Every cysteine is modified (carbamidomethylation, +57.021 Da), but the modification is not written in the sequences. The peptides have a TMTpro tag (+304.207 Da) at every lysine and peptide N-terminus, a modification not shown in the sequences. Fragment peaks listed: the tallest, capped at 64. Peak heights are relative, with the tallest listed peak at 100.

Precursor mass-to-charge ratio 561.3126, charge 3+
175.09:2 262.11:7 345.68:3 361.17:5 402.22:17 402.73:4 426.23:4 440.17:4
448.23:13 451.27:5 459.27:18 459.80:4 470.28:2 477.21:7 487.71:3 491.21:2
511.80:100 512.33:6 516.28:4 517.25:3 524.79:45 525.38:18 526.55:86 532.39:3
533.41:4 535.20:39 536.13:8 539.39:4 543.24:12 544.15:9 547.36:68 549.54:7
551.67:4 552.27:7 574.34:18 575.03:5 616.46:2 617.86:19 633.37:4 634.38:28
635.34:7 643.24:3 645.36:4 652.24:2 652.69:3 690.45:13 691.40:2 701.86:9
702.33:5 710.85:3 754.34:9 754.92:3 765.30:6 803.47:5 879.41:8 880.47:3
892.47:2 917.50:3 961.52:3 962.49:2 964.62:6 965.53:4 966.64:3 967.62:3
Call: SVAAGLNMVSSVSR
Assignment confidence: very strong
Modifications: only the fixed ones
Molecular formula: C64[13C]7H125N19[15N]2O23S
Monoisotopic mass: 1680.9153 Da
Explained intensity: 44%
Cleavages seen: 11 of 13
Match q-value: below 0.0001
Fragment ions:
  175.09 y1
  262.11 y2
  361.17 y3
  448.23 y4
  535.20 y5
  634.38 y6
  765.30 y7
  879.41 y8
  440.17 y8^2
  525.38 y10^2
  491.21 b2
  633.37 b4
  690.45 b5
  803.47 b6
  402.22 b6^2
  917.50 b7
  459.27 b7^2
  524.79 b8^2
  574.34 b9^2
  617.86 b10^2
  754.34 b13^2
  701.86 b12-H2O^2
  536.13 y5 iso1
  635.34 y6 iso1
  691.40 b5 iso1
  880.47 y8 iso1

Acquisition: Organism: Streptomyces formicae. Recorded for this sample: material: whole-cell biomass; medium: SFM agar; time: 5 days growth. Peptides were generated by digestion with trypsin. Instrument: Orbitrap Eclipse, CID. Expect fragment mass errors of up to 0.5 m/z.